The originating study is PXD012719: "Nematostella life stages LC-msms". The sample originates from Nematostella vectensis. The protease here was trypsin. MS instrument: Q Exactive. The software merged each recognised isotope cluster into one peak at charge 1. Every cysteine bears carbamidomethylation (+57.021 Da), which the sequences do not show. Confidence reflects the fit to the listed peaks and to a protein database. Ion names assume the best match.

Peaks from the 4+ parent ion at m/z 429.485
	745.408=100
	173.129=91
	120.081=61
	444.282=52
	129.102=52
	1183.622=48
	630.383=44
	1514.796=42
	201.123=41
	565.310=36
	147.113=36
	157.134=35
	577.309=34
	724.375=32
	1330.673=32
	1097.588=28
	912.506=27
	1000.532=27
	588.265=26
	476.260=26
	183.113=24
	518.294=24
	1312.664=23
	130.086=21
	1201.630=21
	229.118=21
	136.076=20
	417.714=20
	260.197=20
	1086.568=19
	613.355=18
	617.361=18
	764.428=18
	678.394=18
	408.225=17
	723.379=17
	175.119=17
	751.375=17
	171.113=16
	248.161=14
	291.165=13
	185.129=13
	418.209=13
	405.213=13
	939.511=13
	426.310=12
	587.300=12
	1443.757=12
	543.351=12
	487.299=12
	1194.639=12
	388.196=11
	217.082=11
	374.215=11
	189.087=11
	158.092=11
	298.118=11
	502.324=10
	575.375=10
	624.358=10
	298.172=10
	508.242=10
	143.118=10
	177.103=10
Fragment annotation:
- 147.113: y1 +K
- 291.165: y3 +GS
- 405.213: y4 +N
- 518.294: y5 +L
- 617.361: y6 +V
- 764.428: y7 +F
- 1201.630: y11
- 1330.673: y12 +E
- 1443.757: y13 +L
- 1514.796: y14 +A
- 201.123: b2 +TV
- 129.102: y1-H2O
- 130.086: y1-NH3
- 1183.622: y11-H2O
- 1312.664: y12-H2O
- 183.113: b2-H2O
- 173.129: a2
- 120.081: F immonium
Best hit: TVALEKDGHFVLNGSK
Probability correct: 99%
Modifications: none
Molecular formula: C76H123N21O24
Intensity explained: 39%
Bond coverage: 10 of 15
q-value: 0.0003
Stretches of unproven order: T1-V2, K6-H9, G14-S15